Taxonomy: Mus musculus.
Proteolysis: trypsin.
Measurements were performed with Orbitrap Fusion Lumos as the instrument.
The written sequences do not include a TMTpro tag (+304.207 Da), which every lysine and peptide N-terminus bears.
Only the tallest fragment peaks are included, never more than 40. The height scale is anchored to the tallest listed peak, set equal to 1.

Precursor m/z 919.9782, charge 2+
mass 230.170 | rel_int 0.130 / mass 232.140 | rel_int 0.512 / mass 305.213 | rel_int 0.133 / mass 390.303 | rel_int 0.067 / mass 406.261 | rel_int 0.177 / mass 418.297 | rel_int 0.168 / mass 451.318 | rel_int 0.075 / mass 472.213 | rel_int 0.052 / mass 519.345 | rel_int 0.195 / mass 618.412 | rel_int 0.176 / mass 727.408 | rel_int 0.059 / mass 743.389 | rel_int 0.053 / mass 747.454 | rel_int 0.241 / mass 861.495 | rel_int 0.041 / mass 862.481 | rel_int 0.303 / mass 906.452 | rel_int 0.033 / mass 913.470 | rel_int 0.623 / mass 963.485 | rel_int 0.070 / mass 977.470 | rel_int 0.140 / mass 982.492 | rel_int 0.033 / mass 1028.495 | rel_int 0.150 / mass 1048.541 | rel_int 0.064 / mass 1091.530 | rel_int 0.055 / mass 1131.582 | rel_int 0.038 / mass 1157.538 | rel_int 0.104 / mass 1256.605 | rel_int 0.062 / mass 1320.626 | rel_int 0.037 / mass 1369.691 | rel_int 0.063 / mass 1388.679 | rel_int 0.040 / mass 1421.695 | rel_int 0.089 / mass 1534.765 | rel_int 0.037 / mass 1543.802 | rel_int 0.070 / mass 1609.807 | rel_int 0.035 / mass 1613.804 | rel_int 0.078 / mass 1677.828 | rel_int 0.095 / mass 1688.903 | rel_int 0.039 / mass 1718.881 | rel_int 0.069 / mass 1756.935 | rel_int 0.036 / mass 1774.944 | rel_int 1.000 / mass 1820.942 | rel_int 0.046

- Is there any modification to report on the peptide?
  Yes, deamidation on N5 and oxidation on M8.

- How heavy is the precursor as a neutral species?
  1837.942 Da; that is (m/z − 1.00728) times 2.

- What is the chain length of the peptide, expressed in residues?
  Residue count: 14.

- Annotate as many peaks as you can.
  y2 at 232.14, y9 at 977.47, b1 at 406.26, b2 at 519.35, b3 at 618.41, b4 at 747.45, b5 at 862.48, b7 at 1048.54, y7-CH4SO at 727.41, y9-CH4SO at 913.47, y10-CH4SO at 1028.50, y11-CH4SO at 1157.54, y12-CH4SO at 1256.61, y13-CH4SO at 1369.69, b8-CH4SO at 1131.58, cleaved tag at 305.21

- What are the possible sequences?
  TLVEN[+0.9840]GEM[+15.9949]ILADGR, high, 99%

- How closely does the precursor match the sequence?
  Error in ppm: +0.1 (calculated m/z 919.9781).

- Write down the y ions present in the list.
  y2 and y9.

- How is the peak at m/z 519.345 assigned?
  m/z: 519.345 | Ion: b2 | Description: the first 2 residues (TL), charge 1+